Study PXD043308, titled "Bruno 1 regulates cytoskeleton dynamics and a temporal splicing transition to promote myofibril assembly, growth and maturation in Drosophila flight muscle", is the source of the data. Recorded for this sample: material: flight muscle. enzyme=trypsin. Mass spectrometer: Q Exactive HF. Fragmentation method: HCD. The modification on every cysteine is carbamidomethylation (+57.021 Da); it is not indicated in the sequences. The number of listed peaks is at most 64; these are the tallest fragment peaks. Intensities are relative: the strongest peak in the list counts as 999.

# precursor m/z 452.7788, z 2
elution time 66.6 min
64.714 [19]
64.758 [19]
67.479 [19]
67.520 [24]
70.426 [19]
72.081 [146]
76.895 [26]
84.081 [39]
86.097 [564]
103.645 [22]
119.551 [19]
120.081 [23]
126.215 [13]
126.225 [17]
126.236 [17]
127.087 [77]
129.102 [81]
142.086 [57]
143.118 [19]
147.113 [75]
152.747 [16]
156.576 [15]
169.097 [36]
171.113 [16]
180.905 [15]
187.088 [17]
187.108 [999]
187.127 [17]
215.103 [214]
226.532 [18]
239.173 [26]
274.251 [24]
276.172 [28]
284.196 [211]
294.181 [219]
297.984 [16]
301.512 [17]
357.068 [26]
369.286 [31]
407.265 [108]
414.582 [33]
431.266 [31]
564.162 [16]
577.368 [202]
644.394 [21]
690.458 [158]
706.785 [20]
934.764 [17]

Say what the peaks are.
147.113 [y1 +K]; 294.181 [y2 +F]; 407.265 [y3 +I]; 577.368 [y5 +GI]; 690.458 [y6 +I]; 215.103 [b2 +DV]; 129.102 [y1-H2O]; 276.172 [y2-H2O]; 187.108 [a2]; 143.118 [int. IG-CO]; 171.113 [int. IG]; 284.196 [int. IGI]; 431.266 [int. GIIF]; 72.081 [imm. V]; 84.081 [imm. K-NH3]; 86.097 [imm. L/I]; 120.081 [imm. F]

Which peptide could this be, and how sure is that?
DVIGIIFK
Estimated confidence: 0.99
Could also be: -

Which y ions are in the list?
y1, y2, y3, y5 and y6.

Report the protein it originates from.
LD39232p2 (Dmel\CG43346, M9NEW0), residues 8 to 15.

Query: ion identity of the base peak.
mz=187.108; ion=a2; description=the first 2 residues (DV), charge 1+, minus CO

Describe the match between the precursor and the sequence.
The error is +0.1 ppm, given a calculated m/z of 452.7788.